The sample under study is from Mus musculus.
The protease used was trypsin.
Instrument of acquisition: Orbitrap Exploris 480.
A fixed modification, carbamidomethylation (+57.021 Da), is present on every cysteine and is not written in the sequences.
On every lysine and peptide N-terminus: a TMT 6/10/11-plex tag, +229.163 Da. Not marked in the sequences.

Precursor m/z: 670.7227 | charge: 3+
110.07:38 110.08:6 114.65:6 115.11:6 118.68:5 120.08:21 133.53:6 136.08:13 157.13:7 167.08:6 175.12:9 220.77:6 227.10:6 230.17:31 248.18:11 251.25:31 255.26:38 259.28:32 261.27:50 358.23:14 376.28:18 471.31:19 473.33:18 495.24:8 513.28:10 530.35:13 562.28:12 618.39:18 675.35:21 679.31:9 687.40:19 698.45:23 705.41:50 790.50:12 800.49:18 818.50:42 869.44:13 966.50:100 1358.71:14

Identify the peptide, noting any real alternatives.
QIFSLIIPGHINCIR (confidence 0.99)

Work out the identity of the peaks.
m/z 110.07: imm H
m/z 120.08: imm F
m/z 175.12: y1
m/z 230.17: tag ion
m/z 358.23: b1
m/z 471.31: b2
m/z 562.28: y4
m/z 618.39: b3
m/z 675.35: y5
m/z 687.40: b4-18
m/z 705.41: b4
m/z 790.50: a5
m/z 800.49: b5-18
m/z 818.50: b5
m/z 869.44: y7
m/z 966.50: y8

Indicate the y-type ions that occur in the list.
y1, y4, y5, y7 and y8.

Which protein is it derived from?
DNA-directed RNA polymerase II subunit RPB1 (Polr2a, P08775), residues 590 to 604.

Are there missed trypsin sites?
It has none.